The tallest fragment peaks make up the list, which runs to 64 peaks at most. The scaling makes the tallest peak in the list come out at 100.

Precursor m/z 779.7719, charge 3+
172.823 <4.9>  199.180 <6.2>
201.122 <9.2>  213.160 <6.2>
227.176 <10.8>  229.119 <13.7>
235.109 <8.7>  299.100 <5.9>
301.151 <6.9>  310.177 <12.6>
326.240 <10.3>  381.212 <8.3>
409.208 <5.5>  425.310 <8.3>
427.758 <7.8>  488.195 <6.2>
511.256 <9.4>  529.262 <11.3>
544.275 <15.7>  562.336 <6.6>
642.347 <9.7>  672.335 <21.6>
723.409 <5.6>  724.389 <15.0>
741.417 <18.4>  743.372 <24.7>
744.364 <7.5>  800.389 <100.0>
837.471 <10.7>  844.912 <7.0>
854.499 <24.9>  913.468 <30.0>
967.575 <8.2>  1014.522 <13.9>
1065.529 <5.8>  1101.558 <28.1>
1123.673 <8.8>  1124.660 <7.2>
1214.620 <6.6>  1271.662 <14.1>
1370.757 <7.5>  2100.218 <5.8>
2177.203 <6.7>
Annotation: y2 +YK 310.18 | y3 +A 381.21 | y4 +Y 544.28 | y6 +GA 672.34 | y7 +A 743.37 | y8 +G 800.39 | y9 +I 913.47 | y10 +T 1014.52 | y11 +S 1101.56 | y12 +L 1214.62 | y13 +G 1271.66 | y14 +V 1370.76 | b2 +ID 229.12 | b5 +NSV 529.26 | b6 +L 642.35 | b7 +V 741.42 | b8 +L 854.50 | b9 +I 967.58 | b11 +VG 1123.67 | b5-H2O 511.26 | b7-H2O 723.41 | b7-NH3 724.39 | b8-NH3 837.47 | a2 201.12 | internal LI-CO 199.18 | internal VL 213.16 | internal LI 227.18 | internal AY 235.11 | internal NSV 301.15 | internal VLVL 425.31
Top candidate: IDNSVLVLIVGLSTIGAGAYAYK
How sure: 99%
Bond coverage: 17 of 22; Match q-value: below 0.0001; Order not shown by the fragments: I1-D2, N3-V5, G18-A19, Y22-K23

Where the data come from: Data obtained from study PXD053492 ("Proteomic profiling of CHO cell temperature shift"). Sample source (organism): Cricetulus griseus. Sample details: strain: CHO-K1 (monoclonal antibody producing); material: cells; medium: SFM-II; treatment: temperature shift to 31 °C. The enzyme used for digestion was trypsin. Instrument: Orbitrap Eclipse; fragmentation: HCD.